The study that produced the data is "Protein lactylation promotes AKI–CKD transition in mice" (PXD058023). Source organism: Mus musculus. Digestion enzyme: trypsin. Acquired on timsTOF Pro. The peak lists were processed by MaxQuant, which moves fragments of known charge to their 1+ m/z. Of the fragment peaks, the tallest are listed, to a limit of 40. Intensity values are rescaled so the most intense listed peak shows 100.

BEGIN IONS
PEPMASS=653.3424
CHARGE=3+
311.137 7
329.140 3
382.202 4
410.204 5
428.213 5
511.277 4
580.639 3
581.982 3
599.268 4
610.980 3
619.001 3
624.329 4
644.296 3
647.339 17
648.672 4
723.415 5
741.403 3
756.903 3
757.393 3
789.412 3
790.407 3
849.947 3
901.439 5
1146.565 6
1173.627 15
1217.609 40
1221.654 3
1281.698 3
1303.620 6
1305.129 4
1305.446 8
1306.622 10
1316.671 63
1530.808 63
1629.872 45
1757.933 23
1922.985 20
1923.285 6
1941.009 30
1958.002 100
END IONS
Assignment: EAQVK(hib)VAEVEGEKVDNK
Match confidence: 0.40
Not ruled out: none
Observed mass: 1957.005 Da
Assignments:
b3-H2O	311.137
b4-H2O	410.204
b4	428.213
b5-H2O	624.329
parent-H2O^3	647.339
b6-H2O	723.415
y13-H2O^2	756.903
y13-NH3^2	757.393
y7	789.412
y8-NH3	901.439
y10	1146.565
y11	1217.609
y12	1316.671
y13	1530.808
y14	1629.872
y15	1757.933
parent	1958.002